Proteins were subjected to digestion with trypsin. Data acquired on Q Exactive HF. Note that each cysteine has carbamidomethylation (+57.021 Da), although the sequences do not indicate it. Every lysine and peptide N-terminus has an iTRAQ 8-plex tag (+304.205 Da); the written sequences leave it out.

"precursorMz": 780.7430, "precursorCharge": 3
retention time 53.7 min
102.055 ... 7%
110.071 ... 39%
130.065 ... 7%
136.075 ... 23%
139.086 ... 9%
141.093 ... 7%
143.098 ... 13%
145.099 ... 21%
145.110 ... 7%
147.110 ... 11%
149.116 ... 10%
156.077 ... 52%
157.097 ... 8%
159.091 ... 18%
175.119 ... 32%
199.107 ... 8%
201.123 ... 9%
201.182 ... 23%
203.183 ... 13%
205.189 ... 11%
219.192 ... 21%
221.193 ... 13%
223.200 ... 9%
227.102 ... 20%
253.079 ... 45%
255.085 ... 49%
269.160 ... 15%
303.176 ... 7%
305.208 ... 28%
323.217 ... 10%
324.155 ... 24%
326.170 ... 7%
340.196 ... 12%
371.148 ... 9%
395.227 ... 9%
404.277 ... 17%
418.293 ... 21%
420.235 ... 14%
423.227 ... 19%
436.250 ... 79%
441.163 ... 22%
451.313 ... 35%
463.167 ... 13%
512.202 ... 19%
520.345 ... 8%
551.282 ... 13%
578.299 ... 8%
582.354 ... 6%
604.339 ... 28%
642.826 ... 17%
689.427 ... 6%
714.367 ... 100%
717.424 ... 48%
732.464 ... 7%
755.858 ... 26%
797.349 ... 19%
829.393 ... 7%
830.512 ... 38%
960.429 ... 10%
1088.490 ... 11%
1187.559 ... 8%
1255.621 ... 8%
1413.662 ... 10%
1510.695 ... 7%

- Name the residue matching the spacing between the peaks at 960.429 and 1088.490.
  Measured gap 128.061 versus residue mass 128.059: a match to glutamine (Q).

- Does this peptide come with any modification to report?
  No modification to report.

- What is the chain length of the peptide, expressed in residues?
  17 residues long.

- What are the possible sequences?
  MPALLPPEVQMDPQWQR
How sure: 99%
Also possible: nothing close

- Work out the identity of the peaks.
  714.367 -> y5, 436.250 -> b1, 717.424 -> b4, 830.512 -> b5, 175.119 -> y1, 604.339 -> b3, 755.858 -> y12^2+, 324.155 -> internal PPE, 159.091 -> immonium W, 551.282 -> internal PPEVQ, 1088.490 -> y8, 1413.662 -> y11, 960.429 -> y7, 1187.559 -> y9, 303.176 -> y2, 102.055 -> immonium E, 326.170 -> internal PEV, 1510.695 -> y12, 829.393 -> y6, 689.427 -> a4

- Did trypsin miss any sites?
  No site was missed.